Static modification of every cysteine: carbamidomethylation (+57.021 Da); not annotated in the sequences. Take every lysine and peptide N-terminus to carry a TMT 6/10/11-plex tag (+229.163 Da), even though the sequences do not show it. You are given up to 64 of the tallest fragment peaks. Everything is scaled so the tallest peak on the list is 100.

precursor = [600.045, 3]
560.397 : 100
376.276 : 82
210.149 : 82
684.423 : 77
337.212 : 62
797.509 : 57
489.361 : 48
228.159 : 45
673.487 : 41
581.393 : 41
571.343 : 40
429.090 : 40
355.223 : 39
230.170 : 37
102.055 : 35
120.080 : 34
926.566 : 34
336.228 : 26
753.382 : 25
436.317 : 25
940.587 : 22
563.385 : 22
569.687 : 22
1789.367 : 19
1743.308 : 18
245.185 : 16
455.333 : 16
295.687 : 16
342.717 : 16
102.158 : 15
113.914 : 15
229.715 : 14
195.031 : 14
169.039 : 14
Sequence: GNLGLLEQAIALK
Confidence in the match: firm, 99%
PTMs: only the fixed ones | Formula: C76[13C]8H146N18[15N]2O22 | Cleavages seen: 8 of 12 | Protein match: Myelin transcription factor 1 (Myt1, A0ABK0LH20) | Species: Rattus norvegicus | Observed mass: 1797.113 Da
Assignments:
560.397 : 100 "y3"
376.276 : 82 "y1"
210.149 : 82 "n/a"
684.423 : 77 "b5"
337.212 : 62 "n/a"
797.509 : 57 "b6"
489.361 : 48 "y2"
228.159 : 45 "n/a"
673.487 : 41 "y4"
581.393 : 41 "n/a"
571.343 : 40 "b4"
429.090 : 40 "n/a"
355.223 : 39 "n/a"
230.170 : 37 "tag ion"
102.055 : 35 "imm E"
120.080 : 34 "n/a"
926.566 : 34 "b7"
336.228 : 26 "n/a"
753.382 : 25 "n/a"
436.317 : 25 "n/a"
940.587 : 22 "n/a"
563.385 : 22 "n/a"
569.687 : 22 "n/a"
1789.367 : 19 "n/a"
1743.308 : 18 "n/a"
245.185 : 16 "y2^2"
455.333 : 16 "n/a"
295.687 : 16 "n/a"
342.717 : 16 "n/a"
102.158 : 15 "n/a"
113.914 : 15 "n/a"
229.715 : 14 "n/a"
195.031 : 14 "n/a"
169.039 : 14 "n/a"

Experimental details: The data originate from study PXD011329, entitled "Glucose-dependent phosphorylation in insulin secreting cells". The material is from Rattus norvegicus. Recorded for this sample: strain: INS-1E; material: cell lysate; medium: Krebs-Ringer bicarbonate HEPES buffer; multiplexed conditions: high glucose 16.7 mM and low glucose 2.5 mM at 5, 30 and 60 min. Proteins were cut into peptides with trypsin. Instrument used: LTQ Orbitrap Elite.